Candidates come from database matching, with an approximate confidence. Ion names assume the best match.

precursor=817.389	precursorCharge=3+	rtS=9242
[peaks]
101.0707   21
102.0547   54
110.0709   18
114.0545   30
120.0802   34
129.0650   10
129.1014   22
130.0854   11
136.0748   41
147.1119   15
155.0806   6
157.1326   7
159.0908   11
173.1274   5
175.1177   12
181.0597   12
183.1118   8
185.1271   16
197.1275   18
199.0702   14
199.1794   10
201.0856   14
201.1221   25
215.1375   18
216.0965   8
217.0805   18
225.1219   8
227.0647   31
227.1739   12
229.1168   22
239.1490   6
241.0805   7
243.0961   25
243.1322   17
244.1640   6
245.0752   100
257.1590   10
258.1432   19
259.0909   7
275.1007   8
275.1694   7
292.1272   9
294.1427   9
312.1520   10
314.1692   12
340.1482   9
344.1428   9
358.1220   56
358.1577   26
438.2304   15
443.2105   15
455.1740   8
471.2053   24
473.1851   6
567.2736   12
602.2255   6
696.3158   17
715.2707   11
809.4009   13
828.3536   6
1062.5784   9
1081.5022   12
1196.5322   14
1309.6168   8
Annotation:
| m/z | ion |
|---|---|
| 147.1119 | y1 +K |
| 275.1694 | y2 +Q |
| 438.2304 | y3 +Y |
| 567.2736 | y4 +E |
| 696.3158 | y5 +E |
| 809.4009 | y6 +I |
| 1081.5022 | y9 +GSQ |
| 1196.5322 | y10 +D |
| 1309.6168 | y11 +I |
| 114.0545 | b1 +(ac)-A |
| 243.0961 | b2 +E |
| 358.1220 | b3 +D |
| 471.2053 | b4 +I |
| 715.2707 | b6 +DE |
| 828.3536 | b7 +I |
| 129.1014 | y1-18 |
| 130.0854 | y1-17 |
| 257.1590 | y2-18 |
| 258.1432 | y2-17 |
| 340.1482 | y5-17^2 |
| 443.2105 | a4 |
| 314.1692 | int LAE |
| 344.1428 | int DID |
| 358.1577 | int EDI |
| 473.1851 | int EDID |
| 101.0707 | Imm-Q |
| 102.0547 | Imm-E |
| 136.0748 | Imm-Y |
Match: (ac)-AEDIDEILAEIDGSQIEEYQK [0.99]
Modifications: acetylation on the N-terminus; Molecular formula: C105H164N24O43; Calculated monoisotopic mass: 2449.1384 Da; Explained intensity: 49%; Bonds covered: 15 of 20; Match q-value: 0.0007; Protein's organism: Brugia malayi; Neutral mass: 2449.145 Da

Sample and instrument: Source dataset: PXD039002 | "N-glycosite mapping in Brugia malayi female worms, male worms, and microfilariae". Species sampled: Brugia malayi. Conditions of this sample: material: microfilariae; time: microfilariae; treatment: PNGase F deglycosylation in 18O water; extract: total tryptic peptides (no enrichment). Protease used: trypsin. Spectra were acquired by HCD fragmentation; the instrument was Q Exactive.